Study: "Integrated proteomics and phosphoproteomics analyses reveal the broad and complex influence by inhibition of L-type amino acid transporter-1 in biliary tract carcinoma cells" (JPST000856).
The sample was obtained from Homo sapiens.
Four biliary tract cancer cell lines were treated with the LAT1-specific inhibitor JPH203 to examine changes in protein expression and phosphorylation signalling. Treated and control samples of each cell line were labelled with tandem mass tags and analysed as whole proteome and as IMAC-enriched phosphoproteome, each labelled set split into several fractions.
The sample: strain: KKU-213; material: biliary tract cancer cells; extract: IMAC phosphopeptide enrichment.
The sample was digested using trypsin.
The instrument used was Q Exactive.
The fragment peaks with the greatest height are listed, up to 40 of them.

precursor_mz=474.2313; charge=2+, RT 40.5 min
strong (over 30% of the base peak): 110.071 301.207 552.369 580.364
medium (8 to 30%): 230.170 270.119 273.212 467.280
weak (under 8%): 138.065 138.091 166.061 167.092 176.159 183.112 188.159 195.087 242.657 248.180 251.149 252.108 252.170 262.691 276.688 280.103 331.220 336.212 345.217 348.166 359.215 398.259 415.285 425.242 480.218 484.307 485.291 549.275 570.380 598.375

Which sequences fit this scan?
[TMT6plex]-APS[Phospho]IHGG
Match confidence: near certain, 99%

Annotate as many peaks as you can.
{"H immonium": 110.071, "b4-H3PO4": 580.364, "b1": 301.207, "b3-H3PO4": 467.280, "tag ion": 230.170, "y3": 270.119, "a1": 273.212, "internal HG": 195.087, "prec-H3PO4(2+)": 425.242, "b2": 398.259, "y6-H3PO4": 549.275, "b5-H3PO4(2+)": 359.215, "internal HG-CO": 167.092, "y3-H2O": 252.108, "internal IH": 251.149}

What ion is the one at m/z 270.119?
m/z 270.119 is y3: the last 3 residues (HGG), charge 1+.

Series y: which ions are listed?
y3.

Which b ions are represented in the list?
b1 and b2.

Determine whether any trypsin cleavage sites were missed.
Zero.